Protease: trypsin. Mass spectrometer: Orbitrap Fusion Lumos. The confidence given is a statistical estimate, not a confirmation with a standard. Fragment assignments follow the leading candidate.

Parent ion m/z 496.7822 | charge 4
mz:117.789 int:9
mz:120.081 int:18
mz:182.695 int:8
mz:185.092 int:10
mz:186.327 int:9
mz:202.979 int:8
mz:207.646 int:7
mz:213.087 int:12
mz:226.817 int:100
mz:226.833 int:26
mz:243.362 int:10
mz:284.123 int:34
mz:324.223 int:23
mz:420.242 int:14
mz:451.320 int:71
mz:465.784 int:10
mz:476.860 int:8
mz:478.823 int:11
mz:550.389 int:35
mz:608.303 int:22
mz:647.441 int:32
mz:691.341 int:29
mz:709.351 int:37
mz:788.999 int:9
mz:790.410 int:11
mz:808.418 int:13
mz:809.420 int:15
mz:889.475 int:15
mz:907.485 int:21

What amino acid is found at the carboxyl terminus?
K = lysine.

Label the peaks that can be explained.
mz,ion
451.320,y1 +K[TMTpro]
550.389,y2 +V
647.441,y3 +P
324.223,y3^2
465.784,y6^2 +PDA
420.242,b1 +[TMTpro]-D
608.303,b3 +MG
709.351,b4 +T
808.418,b5 +V
907.485,b6 +V
691.341,b4-18
790.410,b5-18
889.475,b6-18
185.092,int(PD-28)
213.087,int(PD)
284.123,int(PDA)
120.081,imm F

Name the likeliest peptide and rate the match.
1. [TMTpro]-DMGTVVFPDAPVK[TMTpro] [0.99]

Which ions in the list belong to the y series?
y1, y2, y3 and y6.

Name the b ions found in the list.
b1, b3, b4, b5 and b6.

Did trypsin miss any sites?
No, none.

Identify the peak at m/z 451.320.
Ion: y1. m/z: 451.320. Corresponds to the last residue (K), charge 1+.